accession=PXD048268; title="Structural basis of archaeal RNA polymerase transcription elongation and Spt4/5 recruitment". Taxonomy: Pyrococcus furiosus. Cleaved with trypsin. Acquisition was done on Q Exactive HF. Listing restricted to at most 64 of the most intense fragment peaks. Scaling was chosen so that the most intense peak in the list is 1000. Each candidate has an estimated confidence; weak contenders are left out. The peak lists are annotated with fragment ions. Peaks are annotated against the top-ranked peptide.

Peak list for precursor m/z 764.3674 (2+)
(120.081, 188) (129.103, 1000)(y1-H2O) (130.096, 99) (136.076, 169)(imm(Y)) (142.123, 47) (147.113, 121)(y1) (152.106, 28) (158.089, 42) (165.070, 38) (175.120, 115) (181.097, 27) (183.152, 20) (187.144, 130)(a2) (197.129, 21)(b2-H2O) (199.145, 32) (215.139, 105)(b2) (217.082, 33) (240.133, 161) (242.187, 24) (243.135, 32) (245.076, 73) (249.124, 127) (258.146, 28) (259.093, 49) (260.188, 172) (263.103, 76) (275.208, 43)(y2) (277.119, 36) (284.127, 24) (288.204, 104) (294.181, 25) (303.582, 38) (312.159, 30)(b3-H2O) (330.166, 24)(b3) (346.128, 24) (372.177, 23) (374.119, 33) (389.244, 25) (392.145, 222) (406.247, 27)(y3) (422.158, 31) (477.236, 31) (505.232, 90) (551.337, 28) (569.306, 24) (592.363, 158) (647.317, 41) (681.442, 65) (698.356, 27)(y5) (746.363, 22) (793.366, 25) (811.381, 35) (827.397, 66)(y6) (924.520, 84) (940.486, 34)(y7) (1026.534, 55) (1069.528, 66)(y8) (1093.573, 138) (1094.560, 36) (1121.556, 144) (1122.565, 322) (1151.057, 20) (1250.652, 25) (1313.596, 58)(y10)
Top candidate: LTDEEIEEYMKK
Chance of being right: 0.99
Calculated mass: 1526.7174 Da
Bond coverage: 9 of 11
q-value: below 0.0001